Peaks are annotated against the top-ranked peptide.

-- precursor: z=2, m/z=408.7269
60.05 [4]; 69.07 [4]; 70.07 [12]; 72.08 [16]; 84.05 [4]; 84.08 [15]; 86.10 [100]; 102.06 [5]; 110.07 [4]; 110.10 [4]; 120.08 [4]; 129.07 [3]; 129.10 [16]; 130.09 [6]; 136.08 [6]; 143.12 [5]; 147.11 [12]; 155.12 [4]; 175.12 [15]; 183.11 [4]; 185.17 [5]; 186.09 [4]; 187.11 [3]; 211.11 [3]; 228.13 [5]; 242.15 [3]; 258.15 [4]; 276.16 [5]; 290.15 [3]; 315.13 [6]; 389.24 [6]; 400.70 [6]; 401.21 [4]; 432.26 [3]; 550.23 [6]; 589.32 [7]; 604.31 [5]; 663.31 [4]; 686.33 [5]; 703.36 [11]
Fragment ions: 84.05 (Imm-E-H2O); 84.08 (Imm-K-NH3); 86.10 (Imm-L/I); 102.06 (Imm-E); 129.10 (y1-H2O); 130.09 (y1-NH3); 147.11 (y1); 186.09 (NA internal); 211.11 (b2-NH3); 228.13 (b2); 258.15 (y2-H2O); 276.16 (y2); 315.13 (NAE internal); 389.24 (y3); 589.32 (y5); 686.33 (y6-NH3); 703.36 (y6)
Hits: {"INAEIEK": "99%"}
Calculated mass: 815.4389 Da
Share of listed intensity explained: 63%
Bond coverage: 5 of 6
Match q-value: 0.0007
From protein: Guanine nucleotide-binding protein subunit alpha-11 (Gna11, P21278)
Position in protein: 21-27
Protein's organism: Mus musculus
Measured neutral mass: 815.439 Da
Stretches of unproven order: A3-E4

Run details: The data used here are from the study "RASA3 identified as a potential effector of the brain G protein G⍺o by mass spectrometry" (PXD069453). The sample was obtained from Mus musculus. The sample: material: whole brain lysate immunoprecipitate; treatment: anti-Gαo IP, GTPγS; dose: 100 µM nucleotide; extract: gel plug in-gel tryptic digest. Proteins were digested with trypsin. Mass spectrometer: Q Exactive Plus. Fragmentation method: HCD.